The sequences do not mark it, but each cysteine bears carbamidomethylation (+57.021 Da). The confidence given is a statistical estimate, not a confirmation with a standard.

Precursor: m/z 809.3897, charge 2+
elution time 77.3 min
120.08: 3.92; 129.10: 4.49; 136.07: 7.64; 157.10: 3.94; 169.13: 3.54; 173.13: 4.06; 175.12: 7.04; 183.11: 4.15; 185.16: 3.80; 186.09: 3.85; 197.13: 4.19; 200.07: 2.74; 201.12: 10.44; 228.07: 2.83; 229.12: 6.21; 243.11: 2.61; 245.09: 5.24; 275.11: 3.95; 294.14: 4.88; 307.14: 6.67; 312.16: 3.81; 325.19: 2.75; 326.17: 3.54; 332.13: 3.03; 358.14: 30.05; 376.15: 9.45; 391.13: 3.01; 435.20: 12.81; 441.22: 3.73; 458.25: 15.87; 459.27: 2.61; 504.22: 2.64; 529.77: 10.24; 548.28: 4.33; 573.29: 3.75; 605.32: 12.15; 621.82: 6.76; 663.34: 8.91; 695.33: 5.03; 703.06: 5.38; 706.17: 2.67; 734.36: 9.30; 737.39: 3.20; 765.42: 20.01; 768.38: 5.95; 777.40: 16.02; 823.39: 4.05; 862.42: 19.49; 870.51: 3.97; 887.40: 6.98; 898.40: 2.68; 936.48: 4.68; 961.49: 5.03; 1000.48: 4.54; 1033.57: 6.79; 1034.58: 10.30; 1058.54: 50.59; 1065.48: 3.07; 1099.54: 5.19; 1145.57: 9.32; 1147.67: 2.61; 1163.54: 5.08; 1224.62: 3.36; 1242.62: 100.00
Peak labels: y1 +R 175.12; y3 +PW 458.25; y4 +F 605.32; y5 +E 734.36; y6 +Q 862.42; y7 +V 961.49; y8 +P 1058.54; y8²⁺ 529.77; y9 +S 1145.57; y9²⁺ 573.29; y10 +P 1242.62; y10²⁺ 621.82; y11²⁺ +M[Oxidation] 695.33; b2 +EV 229.12; b3 +M[Oxidation] 376.15; y3-NH3 441.22; y10-H2O 1224.62; y11-CH4SO²⁺ 663.34; b3-CH4SO 312.16; b3-H2O 358.14; a2 201.12; int. PV-CO 169.13; int. PV 197.13; int. M[Oxidation]P 245.09; int. PVQ 325.19; int. M[Oxidation]PS 332.13; immonium F 120.08
Suggested sequence: EVM[Oxidation]PSPVQEFPWR, probability 0.99
Modifications: oxidation on M3
Elemental formula: C74H108N18O21S
Monoisotopic mass: 1616.7657 Da
Precursor mass error: -0.5 ppm
Share of listed intensity explained: 64%
Taxon: Pisum sativum

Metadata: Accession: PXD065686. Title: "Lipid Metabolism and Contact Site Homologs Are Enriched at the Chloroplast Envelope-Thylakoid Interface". Sample species: Lathyrus oleraceus. Sample details: material: chloroplast membrane fraction; extract: sucrose gradient membrane fraction, in-gel tryptic digest. enzyme=trypsin. Instrument | Orbitrap Eclipse.